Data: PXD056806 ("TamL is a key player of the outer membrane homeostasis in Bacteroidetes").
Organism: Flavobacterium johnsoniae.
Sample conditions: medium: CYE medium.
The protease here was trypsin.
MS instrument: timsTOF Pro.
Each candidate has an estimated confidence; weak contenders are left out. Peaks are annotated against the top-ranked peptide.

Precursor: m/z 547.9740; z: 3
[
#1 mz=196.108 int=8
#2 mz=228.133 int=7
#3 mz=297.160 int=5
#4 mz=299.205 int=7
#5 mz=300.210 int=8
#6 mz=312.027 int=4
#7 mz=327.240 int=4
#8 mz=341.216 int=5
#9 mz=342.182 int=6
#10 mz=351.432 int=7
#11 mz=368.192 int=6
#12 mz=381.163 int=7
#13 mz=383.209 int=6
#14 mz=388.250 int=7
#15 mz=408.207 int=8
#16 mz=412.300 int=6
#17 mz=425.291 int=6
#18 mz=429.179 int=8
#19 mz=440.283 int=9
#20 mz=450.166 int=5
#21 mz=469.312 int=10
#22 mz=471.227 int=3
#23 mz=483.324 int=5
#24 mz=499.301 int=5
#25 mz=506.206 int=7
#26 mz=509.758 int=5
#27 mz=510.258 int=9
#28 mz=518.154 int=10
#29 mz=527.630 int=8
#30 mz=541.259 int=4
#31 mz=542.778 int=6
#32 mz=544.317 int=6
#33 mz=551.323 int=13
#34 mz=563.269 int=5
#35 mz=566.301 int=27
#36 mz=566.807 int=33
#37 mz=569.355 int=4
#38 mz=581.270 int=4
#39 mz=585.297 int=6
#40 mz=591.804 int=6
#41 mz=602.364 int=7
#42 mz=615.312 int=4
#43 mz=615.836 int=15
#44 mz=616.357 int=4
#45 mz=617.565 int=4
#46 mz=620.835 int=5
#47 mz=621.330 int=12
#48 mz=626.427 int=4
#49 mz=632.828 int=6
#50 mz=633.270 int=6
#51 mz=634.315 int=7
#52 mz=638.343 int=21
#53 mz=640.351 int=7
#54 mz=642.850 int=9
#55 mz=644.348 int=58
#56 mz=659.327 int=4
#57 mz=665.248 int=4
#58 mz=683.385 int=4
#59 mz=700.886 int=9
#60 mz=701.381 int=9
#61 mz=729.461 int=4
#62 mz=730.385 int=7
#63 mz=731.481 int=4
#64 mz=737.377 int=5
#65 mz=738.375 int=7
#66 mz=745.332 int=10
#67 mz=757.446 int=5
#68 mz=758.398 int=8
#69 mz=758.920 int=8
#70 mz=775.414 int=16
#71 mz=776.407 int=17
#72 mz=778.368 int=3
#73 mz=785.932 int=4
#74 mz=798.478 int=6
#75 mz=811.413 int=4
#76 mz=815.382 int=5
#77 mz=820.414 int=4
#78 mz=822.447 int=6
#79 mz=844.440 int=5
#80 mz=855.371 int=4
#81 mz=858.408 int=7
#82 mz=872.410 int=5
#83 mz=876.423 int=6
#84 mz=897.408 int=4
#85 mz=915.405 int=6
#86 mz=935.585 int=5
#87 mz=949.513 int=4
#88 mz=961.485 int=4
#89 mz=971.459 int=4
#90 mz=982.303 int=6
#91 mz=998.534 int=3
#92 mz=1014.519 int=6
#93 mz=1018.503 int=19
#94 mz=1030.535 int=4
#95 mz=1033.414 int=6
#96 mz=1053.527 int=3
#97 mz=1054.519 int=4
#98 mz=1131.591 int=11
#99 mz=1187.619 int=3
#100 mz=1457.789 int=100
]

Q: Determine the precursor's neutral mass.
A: Subtract 1.00728 from the m/z and multiply the result by 3: 1640.900 Da.

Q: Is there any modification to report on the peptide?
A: No modification to report.

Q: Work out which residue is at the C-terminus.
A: K = lysine.

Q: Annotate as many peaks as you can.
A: 388.250 -> y3 +LQK | 551.323 -> y4 +Y | 638.343 -> y5 +S | 775.414 -> y6 +H | 961.485 -> y7 +W | 1018.503 -> y8 +G | 509.758 -> y8++ | 1131.591 -> y9 +L | 566.301 -> y9++ | 615.836 -> y10++ +V | 644.348 -> y11++ +G | 700.886 -> y12++ +L | 1457.789 -> y13 +G | 785.932 -> y14++ +L | 621.330 -> y5-NH3 | 758.398 -> y6-NH3 | 228.133 -> internal GLG | 341.216 -> internal LGLG | 381.163 -> internal GWH | 566.807 -> y9++ isotope

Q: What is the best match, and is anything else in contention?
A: ALGLGVLGWHSYLQK
Estimated probability: 0.99

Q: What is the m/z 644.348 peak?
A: The ion y11++ accounts for m/z 644.348: the last 11 residues (GVLGWHSYLQK), charge 2+.

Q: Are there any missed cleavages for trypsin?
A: No, none.